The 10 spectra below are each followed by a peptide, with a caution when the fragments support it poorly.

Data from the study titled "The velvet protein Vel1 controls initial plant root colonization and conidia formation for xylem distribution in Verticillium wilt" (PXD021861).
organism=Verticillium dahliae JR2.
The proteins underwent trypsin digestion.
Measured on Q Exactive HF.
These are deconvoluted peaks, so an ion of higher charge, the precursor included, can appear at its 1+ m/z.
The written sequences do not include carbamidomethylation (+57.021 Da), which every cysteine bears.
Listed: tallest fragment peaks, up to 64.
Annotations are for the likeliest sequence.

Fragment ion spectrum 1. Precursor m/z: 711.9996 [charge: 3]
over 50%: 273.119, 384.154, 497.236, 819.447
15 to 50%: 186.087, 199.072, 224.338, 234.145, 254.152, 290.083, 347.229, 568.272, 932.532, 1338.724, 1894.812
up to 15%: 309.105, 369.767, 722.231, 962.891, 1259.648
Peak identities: {"234.145": "y2 +SK", "347.229": "y3 +L", "819.447": "y7", "932.532": "y8 +L", "199.072": "b2 +[Gln->pyro-Glu]-QS", "384.154": "b4 +GQ", "497.236": "b5 +L", "568.272": "b6 +A", "1259.648": "y11-H2O", "186.087": "int. GQ", "273.119": "int. SGQ", "290.083": "int. CE"}
Top hit: [Gln->pyro-Glu]-QSGQLACESEELTEEILSK (0.90)
Calculated mass: 2132.9783 Da

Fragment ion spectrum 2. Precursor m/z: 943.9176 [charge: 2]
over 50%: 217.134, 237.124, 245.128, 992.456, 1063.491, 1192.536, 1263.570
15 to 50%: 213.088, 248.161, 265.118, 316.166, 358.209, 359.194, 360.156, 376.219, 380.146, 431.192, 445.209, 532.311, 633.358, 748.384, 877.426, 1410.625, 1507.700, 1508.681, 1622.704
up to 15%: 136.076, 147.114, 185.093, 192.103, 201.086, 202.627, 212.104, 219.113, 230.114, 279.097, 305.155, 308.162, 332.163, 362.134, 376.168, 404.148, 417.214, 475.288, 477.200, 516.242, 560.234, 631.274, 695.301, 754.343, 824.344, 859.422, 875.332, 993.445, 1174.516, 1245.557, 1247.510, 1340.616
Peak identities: {"147.114": "y1 +K", "248.161": "y2 +T", "376.219": "y3 +Q", "475.288": "y4 +V", "532.311": "y5 +G", "633.358": "y6 +T", "748.384": "y7 +D", "877.426": "y8 +E", "992.456": "y9 +D", "1063.491": "y10 +A", "1192.536": "y11 +E", "1263.570": "y12 +A", "1410.625": "y13 +F", "1507.700": "y14 +P", "754.343": "y14^2", "1622.704": "y15 +D", "265.118": "b2 +TY", "380.146": "b3 +D", "477.200": "b4 +P", "695.301": "b6 +FA", "824.344": "b7 +E", "358.209": "y3-H2O", "359.194": "y3-NH3", "859.422": "y8-H2O", "1174.516": "y11-H2O", "1245.557": "y12-H2O", "362.134": "b3-H2O", "237.124": "a2", "185.093": "int. DP-CO", "201.086": "int. AE", "212.104": "int. QT-H2O", "213.088": "int. DP", "217.134": "int. PF-CO", "219.113": "int. FA", "230.114": "int. QT", "245.128": "int. PF", "279.097": "int. YD", "316.166": "int. PFA", "360.156": "int. DPF", "431.192": "int. DPFA", "445.209": "int. PFAE", "516.242": "int. PFAEA", "631.274": "int. PFAEAD", "136.076": "Y immonium"}
Top hit: TYDPFAEADEDTGVQTK (0.99)
Calculated mass: 1885.8218 Da
Protein's organism: Verticillium dahliae

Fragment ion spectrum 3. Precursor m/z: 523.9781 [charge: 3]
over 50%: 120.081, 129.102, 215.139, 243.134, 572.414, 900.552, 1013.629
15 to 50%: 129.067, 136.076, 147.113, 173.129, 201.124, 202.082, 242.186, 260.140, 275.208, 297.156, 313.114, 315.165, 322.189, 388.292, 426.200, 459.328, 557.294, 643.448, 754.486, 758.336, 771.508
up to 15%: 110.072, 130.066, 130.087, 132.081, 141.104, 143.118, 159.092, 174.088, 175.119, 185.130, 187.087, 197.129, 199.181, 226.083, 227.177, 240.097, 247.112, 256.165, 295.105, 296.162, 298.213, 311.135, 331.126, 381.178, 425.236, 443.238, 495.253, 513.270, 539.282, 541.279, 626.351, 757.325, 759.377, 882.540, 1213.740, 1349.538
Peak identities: {"147.113": "y1 +K", "275.208": "y2 +K", "388.292": "y3 +L", "459.328": "y4 +A", "572.414": "y5 +L", "643.448": "y6 +A", "771.508": "y7 +Q", "900.552": "y8 +E", "1013.629": "y9 +L", "1213.740": "y11 +SL", "243.134": "b2 +LE", "557.294": "b5 +NSL", "129.102": "y1-H2O", "130.087": "y1-NH3", "754.486": "y7-NH3", "882.540": "y8-H2O", "426.200": "b4-H2O", "539.282": "b5-H2O", "215.139": "a2", "173.129": "int. SL-CO", "174.088": "int. NS-CO", "185.130": "int. AL", "199.181": "int. LL-CO", "201.124": "int. SL", "202.082": "int. NS", "227.177": "int. LL", "242.186": "int. LK", "256.165": "int. ALA", "297.156": "int. NSL-H2O", "298.213": "int. LAL", "313.114": "int. ENS-H2O", "315.165": "int. NSL", "331.126": "int. ENS"}
Top hit: LENSLLEQALALKK (0.99)
Calculated mass: 1568.9138 Da
Protein's organism: Verticillium dahliae

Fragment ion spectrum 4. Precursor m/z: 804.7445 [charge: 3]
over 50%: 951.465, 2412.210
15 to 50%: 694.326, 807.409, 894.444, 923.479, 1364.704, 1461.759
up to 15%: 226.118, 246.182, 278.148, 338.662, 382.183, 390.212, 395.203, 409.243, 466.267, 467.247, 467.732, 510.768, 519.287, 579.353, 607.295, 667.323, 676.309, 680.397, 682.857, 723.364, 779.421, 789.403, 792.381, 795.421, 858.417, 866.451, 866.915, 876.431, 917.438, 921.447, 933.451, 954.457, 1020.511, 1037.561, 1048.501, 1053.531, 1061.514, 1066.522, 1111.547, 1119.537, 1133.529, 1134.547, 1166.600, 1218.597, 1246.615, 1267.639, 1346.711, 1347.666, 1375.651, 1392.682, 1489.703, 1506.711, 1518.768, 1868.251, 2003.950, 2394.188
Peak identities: {"246.182": "y2 +VK", "409.243": "y3 +Y", "466.267": "y4 +G", "579.353": "y5 +L", "680.397": "y6 +T", "795.421": "y7 +D", "1037.561": "y9 +NK", "519.287": "y9^2", "1166.600": "y10 +E", "1267.639": "y11 +T", "1364.704": "y12 +P", "682.857": "y12^2", "1461.759": "y13 +P", "1518.768": "y14 +G", "382.183": "b3 +[Gln->pyro-Glu]-QNR", "607.295": "b5 +PQ", "694.326": "b6 +S", "807.409": "b7 +I", "894.444": "b8 +S", "951.465": "b9 +G", "1048.501": "b10 +P", "1246.615": "b12 +PT", "1375.651": "b13 +E", "1489.703": "b14 +N", "866.915": "b16^2 +KD", "917.438": "b17^2 +T", "2003.950": "b19 +LG", "510.768": "y9-NH3^2", "1346.711": "y12-H2O", "1347.666": "y12-NH3", "676.309": "b6-H2O", "338.662": "b6-H2O^2", "789.403": "b7-H2O", "395.203": "b7-H2O^2", "876.431": "b8-H2O", "933.451": "b9-H2O", "866.451": "a8", "2412.210": "prec", "226.118": "int. PQ"}
Top hit: [Gln->pyro-Glu]-QNRPQSISGPPTENKDTLGYVK (0.99)
Calculated mass: 2411.2081 Da

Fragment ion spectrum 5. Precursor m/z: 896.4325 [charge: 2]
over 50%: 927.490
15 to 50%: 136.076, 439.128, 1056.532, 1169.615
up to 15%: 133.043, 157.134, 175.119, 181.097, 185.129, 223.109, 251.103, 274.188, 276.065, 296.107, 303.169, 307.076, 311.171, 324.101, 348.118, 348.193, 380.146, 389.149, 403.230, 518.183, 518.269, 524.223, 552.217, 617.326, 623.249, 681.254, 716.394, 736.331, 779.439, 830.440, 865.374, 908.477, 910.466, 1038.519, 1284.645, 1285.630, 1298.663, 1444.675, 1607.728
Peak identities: {"175.119": "y1 +R", "274.188": "y2 +V", "403.230": "y3 +E", "617.326": "y5 +VD", "716.394": "y6 +V", "830.440": "y7 +N", "927.490": "y8 +P", "1056.532": "y9 +E", "1169.615": "y10 +L", "1284.645": "y11 +D", "1444.675": "y12 +C", "1607.728": "y13 +Y", "185.129": "b2 +AI", "348.193": "b3 +Y", "623.249": "b5 +CD", "736.331": "b6 +L", "865.374": "b7 +E", "910.466": "y8-NH3", "1038.519": "y9-H2O", "157.134": "a2", "276.065": "int. CD", "296.107": "int. YC-CO", "311.171": "int. PNV", "324.101": "int. YC", "389.149": "int. CDL", "439.128": "int. YCD", "133.043": "C(cam) immonium", "136.076": "Y immonium"}
Top hit: AIYCDLEPNVVDEVR (0.99)
Calculated mass: 1790.8509 Da
Protein's organism: Verticillium dahliae

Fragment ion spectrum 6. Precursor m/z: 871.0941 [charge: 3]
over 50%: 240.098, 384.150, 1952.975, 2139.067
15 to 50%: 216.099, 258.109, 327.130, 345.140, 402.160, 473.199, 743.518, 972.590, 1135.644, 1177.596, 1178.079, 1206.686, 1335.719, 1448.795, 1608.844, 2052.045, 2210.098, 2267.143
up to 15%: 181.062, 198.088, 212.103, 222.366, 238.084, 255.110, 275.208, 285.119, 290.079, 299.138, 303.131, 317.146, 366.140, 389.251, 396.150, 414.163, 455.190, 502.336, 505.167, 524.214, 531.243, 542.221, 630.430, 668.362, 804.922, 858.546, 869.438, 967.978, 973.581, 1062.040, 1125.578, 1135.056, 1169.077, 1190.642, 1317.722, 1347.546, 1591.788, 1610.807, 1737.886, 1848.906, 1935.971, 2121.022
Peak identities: {"275.208": "y2 +KK", "389.251": "y3 +N", "502.336": "y4 +L", "630.430": "y5 +K", "743.518": "y6 +L", "858.546": "y7 +D", "972.590": "y8 +N", "1135.644": "y9 +Y", "1206.686": "y10 +A", "1335.719": "y11 +E", "668.362": "y11^2", "1448.795": "y12 +I", "1608.844": "y13 +C", "804.922": "y13^2", "1737.886": "y14 +E", "869.438": "y14^2", "1952.975": "y16 +SQ", "2052.045": "y17 +V", "2139.067": "y18 +S", "2210.098": "y19 +A", "2267.143": "y20 +G", "1177.596": "y21^2 +S", "258.109": "b2 +[Acetyl]-SQ", "345.140": "b3 +S", "402.160": "b4 +G", "473.199": "b5 +A", "1317.722": "y11-H2O", "1591.788": "y13-NH3", "1848.906": "y15-NH3", "1935.971": "y16-NH3", "967.978": "y16-H2O^2", "2121.022": "y18-H2O", "1125.578": "y20-NH3^2", "1169.077": "y21-NH3^2", "240.098": "b2-H2O", "327.130": "b3-H2O", "384.150": "b4-H2O", "455.190": "b5-H2O", "542.221": "b6-H2O", "317.146": "a3", "198.088": "int. QS-H2O", "216.099": "int. QS", "290.079": "int. EC", "303.131": "int. SGAS"}
Top hit: [Acetyl]-SQSGASVSQECIEAYNDLKLNKK (0.99)
Calculated mass: 2610.2595 Da
Protein's organism: Verticillium dahliae

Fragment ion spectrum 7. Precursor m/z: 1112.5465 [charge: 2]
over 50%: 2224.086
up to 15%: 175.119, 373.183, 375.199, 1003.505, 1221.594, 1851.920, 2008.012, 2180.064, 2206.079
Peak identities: {"175.119": "y1 +R", "375.199": "y3 +AE", "1003.505": "y9", "1851.920": "y17", "2008.012": "y18 +R", "373.183": "b3 +TDR", "1221.594": "b11", "2224.086": "prec"}
Top hit: TDRPVGYAFVDLSTPTEAER (0.90)
Calculated mass: 2223.0808 Da
Protein's organism: Verticillium dahliae

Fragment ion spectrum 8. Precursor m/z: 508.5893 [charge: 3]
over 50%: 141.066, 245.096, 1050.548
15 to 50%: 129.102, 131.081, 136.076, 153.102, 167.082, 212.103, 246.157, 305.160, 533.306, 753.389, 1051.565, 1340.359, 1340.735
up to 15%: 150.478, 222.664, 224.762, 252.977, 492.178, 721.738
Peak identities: {"533.306": "y5", "753.389": "y7 +GY", "1050.548": "y10 +PSI", "129.102": "y1-H2O", "141.066": "b2-H2O", "212.103": "b3-H2O", "131.081": "a2", "245.096": "int. PM[Oxidation]", "136.076": "Y immonium"}
Top hit: GTAPM[Oxidation]PSIGYGSNKK (0.60)

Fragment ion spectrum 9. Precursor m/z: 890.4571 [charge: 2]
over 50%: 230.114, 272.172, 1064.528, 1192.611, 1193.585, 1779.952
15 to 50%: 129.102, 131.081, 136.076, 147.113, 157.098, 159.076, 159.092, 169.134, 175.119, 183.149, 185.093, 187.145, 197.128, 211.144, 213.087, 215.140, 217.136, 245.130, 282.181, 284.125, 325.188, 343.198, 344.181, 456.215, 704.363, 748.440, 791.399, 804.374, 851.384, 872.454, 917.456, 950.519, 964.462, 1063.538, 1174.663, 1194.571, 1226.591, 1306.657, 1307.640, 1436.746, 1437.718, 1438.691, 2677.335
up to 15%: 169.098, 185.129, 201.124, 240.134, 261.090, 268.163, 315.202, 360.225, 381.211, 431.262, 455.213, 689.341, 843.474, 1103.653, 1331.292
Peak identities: {"147.113": "y1 +K", "1192.611": "y10", "1436.746": "y12 +ML", "215.140": "b2 +TI", "344.181": "b3 +E", "129.102": "y1-H2O", "197.128": "b2-H2O", "187.145": "a2", "136.076": "Y immonium"}
Top hit: TIEMLPVEEIESYVK (0.90)
Calculated mass: 1778.9012 Da
Protein's organism: Verticillium dahliae

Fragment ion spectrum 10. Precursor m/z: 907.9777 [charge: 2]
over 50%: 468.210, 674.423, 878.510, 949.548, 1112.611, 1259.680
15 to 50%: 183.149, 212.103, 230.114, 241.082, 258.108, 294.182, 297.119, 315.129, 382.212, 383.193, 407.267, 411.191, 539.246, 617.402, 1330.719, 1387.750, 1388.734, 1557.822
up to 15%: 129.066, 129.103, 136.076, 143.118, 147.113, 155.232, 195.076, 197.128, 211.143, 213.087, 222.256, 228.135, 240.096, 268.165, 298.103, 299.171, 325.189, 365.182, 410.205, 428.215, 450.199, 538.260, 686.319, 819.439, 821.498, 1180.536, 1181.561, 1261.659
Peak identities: {"147.113": "y1 +K", "294.182": "y2 +F", "407.267": "y3 +L", "617.402": "y5 +PI", "674.423": "y6 +G", "821.498": "y7 +F", "878.510": "y8 +G", "949.548": "y9 +A", "1112.611": "y10 +Y", "1259.680": "y11 +F", "1330.719": "y12 +A", "1387.750": "y13 +G", "258.108": "b2 +QE", "315.129": "b3 +G", "428.215": "b4 +L", "129.103": "y1-H2O", "240.096": "b2-H2O", "241.082": "b2-NH3", "297.119": "b3-H2O", "298.103": "b3-NH3", "410.205": "b4-H2O", "411.191": "b4-NH3", "468.210": "b5-NH3", "538.260": "b6-H2O", "539.246": "b6-NH3", "686.319": "b7-NH3", "1180.536": "b12-H2O", "230.114": "a2", "129.066": "int. GA", "183.149": "int. PI-CO", "211.143": "int. PI", "228.135": "int. GLG", "268.165": "int. GPI", "299.171": "int. GLGA", "136.076": "Y immonium"}
Top hit: QEGLGAFYAGFGPILFK (0.99)
Calculated mass: 1813.9403 Da
Protein's organism: Verticillium dahliae